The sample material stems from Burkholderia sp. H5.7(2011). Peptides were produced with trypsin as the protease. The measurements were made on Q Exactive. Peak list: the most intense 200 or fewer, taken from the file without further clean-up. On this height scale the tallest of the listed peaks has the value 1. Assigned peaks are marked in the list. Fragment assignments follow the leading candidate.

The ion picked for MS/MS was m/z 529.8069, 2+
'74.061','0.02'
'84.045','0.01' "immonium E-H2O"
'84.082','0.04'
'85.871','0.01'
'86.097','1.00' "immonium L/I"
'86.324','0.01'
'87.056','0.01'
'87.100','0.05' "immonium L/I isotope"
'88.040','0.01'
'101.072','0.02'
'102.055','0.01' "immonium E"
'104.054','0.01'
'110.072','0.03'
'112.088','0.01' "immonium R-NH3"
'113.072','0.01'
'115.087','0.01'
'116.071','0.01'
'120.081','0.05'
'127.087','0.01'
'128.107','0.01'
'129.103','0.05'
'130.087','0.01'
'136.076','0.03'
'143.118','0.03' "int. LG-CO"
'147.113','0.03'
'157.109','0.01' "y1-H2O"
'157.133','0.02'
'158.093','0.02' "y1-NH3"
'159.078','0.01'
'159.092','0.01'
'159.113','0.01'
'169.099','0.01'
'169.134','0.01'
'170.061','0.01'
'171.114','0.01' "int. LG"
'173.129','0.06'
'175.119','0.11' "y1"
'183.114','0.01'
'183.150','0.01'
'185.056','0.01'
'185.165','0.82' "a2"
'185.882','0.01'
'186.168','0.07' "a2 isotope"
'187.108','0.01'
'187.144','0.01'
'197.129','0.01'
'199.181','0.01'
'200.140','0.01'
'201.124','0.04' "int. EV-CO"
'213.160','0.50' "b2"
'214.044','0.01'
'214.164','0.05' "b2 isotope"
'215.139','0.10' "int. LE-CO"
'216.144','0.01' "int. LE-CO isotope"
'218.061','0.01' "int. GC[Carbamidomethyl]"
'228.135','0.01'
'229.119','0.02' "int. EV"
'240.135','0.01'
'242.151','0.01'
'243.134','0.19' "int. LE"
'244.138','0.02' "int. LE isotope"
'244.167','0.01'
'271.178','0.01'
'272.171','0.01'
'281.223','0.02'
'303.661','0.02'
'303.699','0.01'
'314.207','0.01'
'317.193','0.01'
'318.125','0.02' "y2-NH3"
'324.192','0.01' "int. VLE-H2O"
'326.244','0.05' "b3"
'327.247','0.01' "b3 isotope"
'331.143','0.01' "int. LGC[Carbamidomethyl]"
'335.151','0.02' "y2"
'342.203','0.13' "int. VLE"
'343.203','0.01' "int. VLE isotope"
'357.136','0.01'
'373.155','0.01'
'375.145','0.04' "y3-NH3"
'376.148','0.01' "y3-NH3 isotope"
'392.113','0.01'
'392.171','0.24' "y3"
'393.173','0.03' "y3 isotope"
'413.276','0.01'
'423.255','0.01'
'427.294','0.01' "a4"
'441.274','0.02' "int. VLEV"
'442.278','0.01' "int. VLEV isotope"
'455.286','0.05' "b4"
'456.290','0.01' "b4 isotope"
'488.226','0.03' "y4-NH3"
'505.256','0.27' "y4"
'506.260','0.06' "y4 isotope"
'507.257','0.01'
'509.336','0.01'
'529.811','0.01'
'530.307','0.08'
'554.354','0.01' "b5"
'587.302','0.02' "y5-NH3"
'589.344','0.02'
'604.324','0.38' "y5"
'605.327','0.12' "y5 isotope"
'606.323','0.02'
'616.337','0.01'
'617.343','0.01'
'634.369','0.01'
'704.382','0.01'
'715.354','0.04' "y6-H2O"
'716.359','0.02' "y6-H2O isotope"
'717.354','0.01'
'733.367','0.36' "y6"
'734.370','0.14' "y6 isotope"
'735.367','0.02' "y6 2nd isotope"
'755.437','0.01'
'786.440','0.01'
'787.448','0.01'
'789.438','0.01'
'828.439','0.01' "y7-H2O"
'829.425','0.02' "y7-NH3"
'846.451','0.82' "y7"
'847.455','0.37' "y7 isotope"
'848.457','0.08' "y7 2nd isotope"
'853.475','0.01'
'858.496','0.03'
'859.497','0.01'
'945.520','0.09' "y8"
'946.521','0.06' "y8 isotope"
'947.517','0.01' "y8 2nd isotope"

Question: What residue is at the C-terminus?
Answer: R, arginine.

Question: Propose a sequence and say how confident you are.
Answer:
  IVLEVLGC[Carbamidomethyl]R, almost certain

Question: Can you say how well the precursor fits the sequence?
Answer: The m/z calculates to 529.8050, so the error is +3.6 ppm.